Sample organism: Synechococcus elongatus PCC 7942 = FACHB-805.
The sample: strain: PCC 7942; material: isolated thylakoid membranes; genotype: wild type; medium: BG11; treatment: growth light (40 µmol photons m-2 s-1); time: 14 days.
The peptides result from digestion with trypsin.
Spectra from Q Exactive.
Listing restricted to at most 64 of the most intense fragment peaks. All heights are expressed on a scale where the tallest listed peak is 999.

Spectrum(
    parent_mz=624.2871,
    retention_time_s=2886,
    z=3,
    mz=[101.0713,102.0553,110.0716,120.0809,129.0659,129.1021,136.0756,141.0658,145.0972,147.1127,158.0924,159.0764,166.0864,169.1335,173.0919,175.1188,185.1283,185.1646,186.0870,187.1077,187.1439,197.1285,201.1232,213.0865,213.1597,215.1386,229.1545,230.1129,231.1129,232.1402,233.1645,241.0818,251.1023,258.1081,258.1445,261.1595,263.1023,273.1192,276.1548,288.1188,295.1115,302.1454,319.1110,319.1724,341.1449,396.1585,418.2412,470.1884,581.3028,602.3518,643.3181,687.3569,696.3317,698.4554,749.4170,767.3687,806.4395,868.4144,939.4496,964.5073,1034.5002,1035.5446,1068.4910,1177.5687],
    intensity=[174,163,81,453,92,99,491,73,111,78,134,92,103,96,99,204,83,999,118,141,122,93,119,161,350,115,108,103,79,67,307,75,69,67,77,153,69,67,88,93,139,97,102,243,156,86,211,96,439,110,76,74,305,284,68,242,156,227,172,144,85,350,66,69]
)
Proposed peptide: IFDSPDQEATADYVSGR 0.99
Elemental formula: C80H119N21O31 | Monoisotopic mass: 1869.8381 Da | Mass error: +0.7 ppm | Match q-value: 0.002 | Measured neutral mass: 1869.839 Da | Order taken from the database: I1-F2, D3-Q7
Assignments:
y1	175.12
y2	232.14
y3	319.17
y4	418.24
y5	581.30
y6	696.33
y7	767.37
y8	868.41
y9	939.45
y10	1068.49
b2	261.16
y1-NH3	158.09
y3-NH3	302.15
a2	233.16
internal TAD	288.12
internal PDQ	341.14
internal PDQE	470.19
imm Q	101.07
imm E	102.06
imm F	120.08
imm Y	136.08